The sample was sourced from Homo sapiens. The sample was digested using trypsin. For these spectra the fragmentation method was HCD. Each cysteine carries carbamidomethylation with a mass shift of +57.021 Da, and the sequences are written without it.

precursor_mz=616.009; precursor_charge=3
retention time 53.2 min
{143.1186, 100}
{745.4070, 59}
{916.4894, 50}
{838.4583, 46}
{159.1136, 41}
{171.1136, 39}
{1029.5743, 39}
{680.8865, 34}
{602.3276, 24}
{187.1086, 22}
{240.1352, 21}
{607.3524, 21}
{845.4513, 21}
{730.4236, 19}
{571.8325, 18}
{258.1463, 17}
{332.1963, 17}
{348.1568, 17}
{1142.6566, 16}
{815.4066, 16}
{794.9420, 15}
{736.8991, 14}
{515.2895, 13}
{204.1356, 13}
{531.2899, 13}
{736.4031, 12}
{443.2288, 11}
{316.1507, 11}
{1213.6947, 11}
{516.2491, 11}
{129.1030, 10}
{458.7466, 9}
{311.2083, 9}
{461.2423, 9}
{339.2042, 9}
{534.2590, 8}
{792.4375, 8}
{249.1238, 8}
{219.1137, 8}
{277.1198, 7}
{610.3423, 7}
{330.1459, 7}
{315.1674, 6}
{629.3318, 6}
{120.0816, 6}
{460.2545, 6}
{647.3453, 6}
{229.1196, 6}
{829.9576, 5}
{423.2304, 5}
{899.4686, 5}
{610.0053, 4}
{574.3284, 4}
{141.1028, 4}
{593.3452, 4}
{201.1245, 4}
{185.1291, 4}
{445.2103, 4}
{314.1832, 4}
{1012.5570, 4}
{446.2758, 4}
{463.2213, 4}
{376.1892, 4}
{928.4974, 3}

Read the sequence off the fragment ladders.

Since the precursor at m/z 616.009 has charge 3+, its neutral mass is 1845.005 Da.

y series, read from the C-terminus, beginning at water plus a proton (19.018):
y2 204.1356: +185.1178 = perhaps G + K (order unknown)
y3 332.1963: +128.0607 = Q
y4 460.2545: +128.0582 = Q
y5 531.2899: +71.0354 = A
y6 602.3276: +71.0377 = A
y7 730.4236: +128.0960 = K
y8 845.4513: +115.0277 = D
y9 916.4894: +71.0381 = A
y10 1029.5743: +113.0849 = L/I
y11 1142.6566: +113.0823 = L/I
y12 1213.6947: +71.0381 = A
From the last y ion up to MH+: 632.32 = a stretch of undetermined residues

b series | from N-terminus | start H+ (1.007):
b2 171.1136: +170.1063 = perhaps A + V, or G + L/I (order unknown)
b3 258.1463: +87.0327 = S

The complement of y 1213.6947 lies 375.18 from b 258.1463: a stretch of undetermined residues

From these steps alone: [170.1063]S[375.18]ALLADKAAQQ[185.1178]. L = Leu or Ile.

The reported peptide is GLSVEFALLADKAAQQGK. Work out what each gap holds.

GL accounts for the 170.1063 gap (calc. 170.106).
VEF accounts for the 375.18 gap (calc. 375.179).
GK accounts for the 185.1178 gap (calc. 185.116).
Calculated mass 1845.000 Da; observed 1845.005 Da.

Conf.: 99%
Annotation: a2 = 143.12; y14²⁺ = 745.41; y9 = 916.49; y16²⁺ = 838.46; b2 = 171.11; y10 = 1029.57; y13²⁺ = 680.89; y6 = 602.33; y2-NH3 = 187.11; b3-H2O = 240.14; y12²⁺ = 607.35; y8 = 845.45; y7 = 730.42; y11²⁺ = 571.83; b3 = 258.15; y3 = 332.20; int(EFA) = 348.16; y11 = 1142.66; y15²⁺ = 794.94; y14-NH3²⁺ = 736.90; y10²⁺ = 515.29; y2 = 204.14; y5 = 531.29; y14-H2O²⁺ = 736.40; y4-NH3 = 443.23; int(SVE) = 316.15; y12 = 1213.69; y1-H2O = 129.10; y9²⁺ = 458.75; int(EFAL) = 461.24; b4-H2O = 339.20; int(EF-CO) = 249.12; int(FA) = 219.11; int(EF) = 277.12; prec-H2O³⁺ isotope = 610.34; int(EFA-H2O) = 330.15; y3-NH3 = 315.17; imm(F) = 120.08; y4 = 460.25; int(VE) = 229.12; y8²⁺ = 423.23; y9-NH3 = 899.47; prec-H2O³⁺ = 610.01; int(LS) = 201.12; int(AL) = 185.13; y3-H2O = 314.18; int(SVEF) = 463.22; int(VEF) = 376.19